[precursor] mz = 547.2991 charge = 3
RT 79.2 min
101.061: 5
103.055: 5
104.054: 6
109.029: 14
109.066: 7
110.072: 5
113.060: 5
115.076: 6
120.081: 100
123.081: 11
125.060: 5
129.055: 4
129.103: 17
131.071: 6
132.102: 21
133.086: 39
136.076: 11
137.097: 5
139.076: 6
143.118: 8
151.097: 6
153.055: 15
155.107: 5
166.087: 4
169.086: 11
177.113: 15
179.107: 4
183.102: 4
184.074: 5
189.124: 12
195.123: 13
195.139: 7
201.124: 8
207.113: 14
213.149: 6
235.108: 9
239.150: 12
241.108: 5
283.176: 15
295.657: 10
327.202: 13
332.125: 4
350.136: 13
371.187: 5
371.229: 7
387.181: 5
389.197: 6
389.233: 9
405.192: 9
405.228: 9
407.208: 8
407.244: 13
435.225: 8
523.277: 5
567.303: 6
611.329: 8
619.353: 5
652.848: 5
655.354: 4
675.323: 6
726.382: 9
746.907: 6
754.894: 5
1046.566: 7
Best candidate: FSDIYKIREIADGL
Confidence: 0.90
Next best: -
Modified residues: none
Mass error: +8.4 ppm
Bonds covered: 5 of 13
Stretches of unproven order: I4-D12
Interpreted peaks:
101.061: 5 <?>
103.055: 5 <?>
104.054: 6 <?>
109.029: 14 <?>
109.066: 7 <?>
110.072: 5 <?>
113.060: 5 <?>
115.076: 6 <?>
120.081: 100 <immonium F>
123.081: 11 <?>
125.060: 5 <?>
129.055: 4 <?>
129.103: 17 <?>
131.071: 6 <?>
132.102: 21 <y1>
133.086: 39 <?>
136.076: 11 <immonium Y>
137.097: 5 <?>
139.076: 6 <?>
143.118: 8 <?>
151.097: 6 <?>
153.055: 15 <?>
155.107: 5 <?>
166.087: 4 <?>
169.086: 11 <?>
177.113: 15 <?>
179.107: 4 <?>
183.102: 4 <?>
184.074: 5 <?>
189.124: 12 <y2>
195.123: 13 <?>
195.139: 7 <?>
201.124: 8 <?>
207.113: 14 <a2>
213.149: 6 <?>
235.108: 9 <b2>
239.150: 12 <?>
241.108: 5 <?>
283.176: 15 <?>
295.657: 10 <?>
327.202: 13 <?>
332.125: 4 <b3-H2O>
350.136: 13 <b3>
371.187: 5 <?>
371.229: 7 <?>
387.181: 5 <?>
389.197: 6 <?>
389.233: 9 <?>
405.192: 9 <?>
405.228: 9 <?>
407.208: 8 <?>
407.244: 13 <?>
435.225: 8 <?>
523.277: 5 <?>
567.303: 6 <?>
611.329: 8 <?>
619.353: 5 <?>
652.848: 5 <?>
655.354: 4 <?>
675.323: 6 <?>
726.382: 9 <b12++>
746.907: 6 <y13++>
754.894: 5 <b13++>
1046.566: 7 <?>

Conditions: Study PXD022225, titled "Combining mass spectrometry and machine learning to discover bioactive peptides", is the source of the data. The sample under study is from Mus musculus. Conditions of this sample: material: brain; strain: C57BL/KS; genotype: Lepr db/+; health: lean control; time: age 15 weeks. The peptides were not produced by a protease digestion step. For these spectra the fragmentation method was HCD.